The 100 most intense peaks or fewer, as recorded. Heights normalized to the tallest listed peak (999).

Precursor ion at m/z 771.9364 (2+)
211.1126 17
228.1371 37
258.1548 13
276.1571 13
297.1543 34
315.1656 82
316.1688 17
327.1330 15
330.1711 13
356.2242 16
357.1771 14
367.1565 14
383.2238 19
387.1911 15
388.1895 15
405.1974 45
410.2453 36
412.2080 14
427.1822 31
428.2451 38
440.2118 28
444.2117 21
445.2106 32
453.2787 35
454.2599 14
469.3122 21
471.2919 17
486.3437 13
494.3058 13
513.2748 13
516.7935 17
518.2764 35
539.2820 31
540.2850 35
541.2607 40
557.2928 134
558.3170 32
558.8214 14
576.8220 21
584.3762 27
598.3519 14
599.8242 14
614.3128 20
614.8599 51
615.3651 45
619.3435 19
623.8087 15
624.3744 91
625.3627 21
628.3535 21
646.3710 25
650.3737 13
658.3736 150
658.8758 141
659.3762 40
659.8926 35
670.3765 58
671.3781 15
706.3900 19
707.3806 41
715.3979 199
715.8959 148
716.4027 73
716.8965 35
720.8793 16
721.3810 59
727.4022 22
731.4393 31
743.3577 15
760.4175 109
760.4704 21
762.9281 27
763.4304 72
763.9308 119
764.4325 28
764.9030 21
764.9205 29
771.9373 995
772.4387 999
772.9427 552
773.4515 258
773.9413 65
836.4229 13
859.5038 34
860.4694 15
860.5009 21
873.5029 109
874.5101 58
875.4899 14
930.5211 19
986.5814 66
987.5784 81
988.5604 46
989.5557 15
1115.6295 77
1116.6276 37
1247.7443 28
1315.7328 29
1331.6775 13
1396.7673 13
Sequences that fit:
* INSLEILNKLEEK: firm
Modified residues: none
Formula: C68H119N17O23
Error: -5.3 ppm
Intensity explained: 80%
Bonds covered: 12 of 12
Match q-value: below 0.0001
Measured neutral mass: 1541.858 Da
Residues the ladder does not order: none
Fragment annotation: {"228.1371": "b2", "276.1571": "y2", "297.1543": "b3-H2O", "315.1656": "b3", "316.1688": "b3 iso1", "387.1911": "y3-H2O", "405.1974": "y3", "410.2453": "b4-H2O", "428.2451": "b4", "444.2117": "int(NSLE)", "469.3122": "int(ILNK)", "518.2764": "y4", "539.2820": "b5-H2O", "557.2928": "b5", "558.3170": "y9(2+)", "558.8214": "y9(2+) iso1", "614.8599": "y10(2+)", "615.3651": "y10(2+) iso1", "625.3627": "b11-H2O(2+)", "646.3710": "y5", "658.3736": "y11(2+)", "658.8758": "y11(2+) iso1", "659.3762": "y11(2+) iso2", "670.3765": "b6", "671.3781": "b6 iso1", "706.3900": "y12-H2O(2+)", "715.3979": "y12(2+)", "715.8959": "y12(2+) iso1", "716.4027": "y12(2+) iso2", "760.4175": "y6", "762.9281": "precursor-H2O(2+)", "763.4304": "precursor-NH3(2+)", "763.9308": "precursor-NH3(2+) iso1", "764.4325": "precursor-NH3(2+) iso2", "771.9373": "precursor(2+)", "772.4387": "precursor(2+) iso1", "772.9427": "precursor(2+) iso2", "773.4515": "precursor(2+) iso3", "873.5029": "y7", "874.5101": "y7 iso1", "986.5814": "y8", "987.5784": "y8 iso1", "1115.6295": "y9", "1116.6276": "y9 iso1", "1315.7328": "y11", "1396.7673": "b12"}

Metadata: Sample from Flavobacterium sp. F52. Sample conditions: strain: DSM2064 (UW101); material: whole cells; medium: minimal A medium with xyloglucan. Proteins were cut into peptides with trypsin. Which instrument? Orbitrap Fusion.